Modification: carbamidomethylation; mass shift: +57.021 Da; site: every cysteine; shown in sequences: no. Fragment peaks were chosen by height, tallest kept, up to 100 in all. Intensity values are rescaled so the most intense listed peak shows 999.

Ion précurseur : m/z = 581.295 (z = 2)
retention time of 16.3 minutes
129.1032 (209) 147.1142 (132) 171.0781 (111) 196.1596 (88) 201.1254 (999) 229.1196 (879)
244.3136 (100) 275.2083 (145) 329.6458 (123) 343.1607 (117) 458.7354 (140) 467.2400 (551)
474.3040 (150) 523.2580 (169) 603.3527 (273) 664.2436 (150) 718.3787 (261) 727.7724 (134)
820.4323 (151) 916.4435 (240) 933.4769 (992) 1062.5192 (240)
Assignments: 147.11 = y1+ | 275.21 = y2+ | 474.30 = y4+ | 603.35 = y5+ | 718.38 = y6+ | 933.48 = y8+ | 467.24 = y8++ | 1062.52 = y9+ | 229.12 = b2+ | 343.16 = b3+ | 129.10 = y1-H2O+ | 916.44 = y8-NH3+ | 523.26 = y9-NH3++ | 201.13 = a2+
Best hit: VENTDEAQKK, probability 0.99
Monoisotopic mass: 1160.5673 Da | Backbone bonds with an ion: 8 of 9 | Protein match: ADP-ribosylation factor GTPase-activating protein 3 (ARFGAP3, Q9NP61) | Residues: 411-420 | Order taken from the database: A7-Q8

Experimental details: This sample is of Homo sapiens origin. Note that fragmentation was by HCD.